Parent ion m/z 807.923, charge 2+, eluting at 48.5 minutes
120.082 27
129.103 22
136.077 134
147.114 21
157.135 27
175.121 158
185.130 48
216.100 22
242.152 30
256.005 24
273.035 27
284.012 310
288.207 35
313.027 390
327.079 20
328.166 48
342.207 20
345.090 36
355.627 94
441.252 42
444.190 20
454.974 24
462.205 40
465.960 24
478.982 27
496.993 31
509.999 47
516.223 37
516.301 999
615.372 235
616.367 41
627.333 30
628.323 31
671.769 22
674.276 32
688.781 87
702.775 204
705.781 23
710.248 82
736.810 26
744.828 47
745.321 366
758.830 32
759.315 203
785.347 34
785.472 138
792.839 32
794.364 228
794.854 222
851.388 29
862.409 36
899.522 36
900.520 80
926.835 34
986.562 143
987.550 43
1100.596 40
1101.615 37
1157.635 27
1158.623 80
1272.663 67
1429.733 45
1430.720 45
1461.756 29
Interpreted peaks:
- 175.121: y1
- 288.207: y2
- 516.301: y4
- 615.372: y5
- 785.472: y7
- 899.522: y8
- 986.562: y9
- 1100.596: y10
- 1430.720: y14
- 185.130: b2
- 242.152: b3
- 157.135: a2
Proposed sequence: IAGTN[+0.9840]GNSNGLVPMLR
Confidence: strong
PTMs: deamidation on N5; Chemical formula: C67H115N21O23S; Monoisotopic mass: 1613.8195 Da; Intensity explained: 34%; Bonds covered: 10 of 15; Precursor neutral mass: 1613.831 Da; Order taken from the database: I1-A2, T4-G6, G10-L11, P13-M14

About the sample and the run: Sample origin: Homo sapiens. Fragmentation was carried out by HCD.